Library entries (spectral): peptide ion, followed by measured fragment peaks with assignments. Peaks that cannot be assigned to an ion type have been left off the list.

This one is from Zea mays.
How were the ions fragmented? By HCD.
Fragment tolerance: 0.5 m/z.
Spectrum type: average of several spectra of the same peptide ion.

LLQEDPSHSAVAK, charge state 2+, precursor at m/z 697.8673
130.09 91 y1-NH3
147.16 216 y1
199.23 519 a2
218.20 239 y2
227.19 205 b2
317.30 65 y3
355.22 254 b3
371.30 54 y4-NH3
388.32 58 y4
398.96 161 y8²⁺
475.39 168 y5
484.35 61 b4
584.92 143 y11²⁺
612.42 114 y6
632.50 63 y12-H2O²⁺
641.50 161 y12²⁺
765.49 56 b7-H2O
778.49 75 y8-H2O
796.53 999 y8
797.55 262 y8+i
894.46 58 y9-NH3
911.56 302 y9
912.60 106 y9+i
1022.60 113 y10-H2O
1040.57 305 y10
1041.56 110 y10+i
1078.56 61 b10
1150.62 64 y11-H2O
1151.60 203 y11-NH3
1152.63 77 y11-NH3+i
1168.63 144 y11
1169.62 57 y11+i
1177.64 78 b11
Reliability: almost certain, 99%

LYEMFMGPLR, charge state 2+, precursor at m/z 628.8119
120.15 696 imm(F)
136.11 938 imm(Y)
175.11 209 y1
249.09 948 a2
277.08 386 b2
368.20 116 y3-NH3
385.22 106 y3
406.18 180 b3
424.13 65 y4-H2O
425.17 159 y4-NH3
442.24 420 y4
443.31 95 y4+i
556.35 74 y5-NH3
573.26 410 y5
574.29 112 y5+i
666.34 181 b5-H2O
720.35 536 y6
721.32 198 y6+i
851.40 557 y7
852.42 260 y7+i
962.38 102 y8-H2O
980.42 999 y8
981.44 540 y8+i
1143.46 192 y9
1144.50 123 y9+i
Reliability: almost certain, 99%

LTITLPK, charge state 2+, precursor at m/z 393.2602
147.13 208 y1
187.11 428 a2
197.20 135 b2-H2O
215.16 190 b2
226.20 167 y2-H2O
244.16 999 y2
310.29 49 b3-H2O
357.30 114 y3
358.22 18 y3+i
411.35 56 b4-H2O
429.38 29 b4
458.34 131 y4
459.36 20 y4+i
571.48 142 y5
572.41 24 y5+i
672.53 145 y6
673.54 39 y6+i
Reliability: almost certain, 99%